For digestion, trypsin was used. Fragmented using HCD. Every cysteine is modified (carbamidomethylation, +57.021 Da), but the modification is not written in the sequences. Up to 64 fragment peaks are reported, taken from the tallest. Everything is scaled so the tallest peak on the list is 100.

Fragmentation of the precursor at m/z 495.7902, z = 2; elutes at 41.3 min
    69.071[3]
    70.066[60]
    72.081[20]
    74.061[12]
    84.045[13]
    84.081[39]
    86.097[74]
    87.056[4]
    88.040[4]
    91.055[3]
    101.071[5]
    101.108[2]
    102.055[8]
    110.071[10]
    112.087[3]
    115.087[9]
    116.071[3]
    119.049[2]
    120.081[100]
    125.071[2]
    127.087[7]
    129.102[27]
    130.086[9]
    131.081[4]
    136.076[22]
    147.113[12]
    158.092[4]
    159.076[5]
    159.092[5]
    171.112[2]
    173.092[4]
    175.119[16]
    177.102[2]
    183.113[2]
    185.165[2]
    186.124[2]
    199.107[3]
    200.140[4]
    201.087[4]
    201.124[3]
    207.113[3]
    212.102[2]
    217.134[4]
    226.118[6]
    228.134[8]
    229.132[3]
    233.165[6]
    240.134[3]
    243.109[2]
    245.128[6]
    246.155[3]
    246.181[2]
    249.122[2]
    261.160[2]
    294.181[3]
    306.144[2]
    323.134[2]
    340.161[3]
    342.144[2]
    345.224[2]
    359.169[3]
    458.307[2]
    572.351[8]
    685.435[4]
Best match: TGFINLVAR
Estimated confidence: very strong, 99%
Modified residues: none; Molecular formula: C45H75N13O12; Calculated monoisotopic mass: 989.5658 Da; Neutral mass: 989.566 Da; Residues whose order the peaks leave open: T1-G2
Matched peaks: 175.119 y1, 246.155 y2, 345.224 y3, 458.307 y4, 572.351 y5, 685.435 y6, 159.076 b2, 306.144 b3, 158.092 y1-NH3, 229.132 y2-NH3, 74.061 a1, 131.081 a2, 171.112 internal VA, 200.140 internal IN-CO, 228.134 internal IN, 233.165 internal FI-CO, 261.160 internal FI, 72.081 immonium V, 86.097 immonium L/I, 87.056 immonium N, 112.087 immonium R-NH3, 120.081 immonium F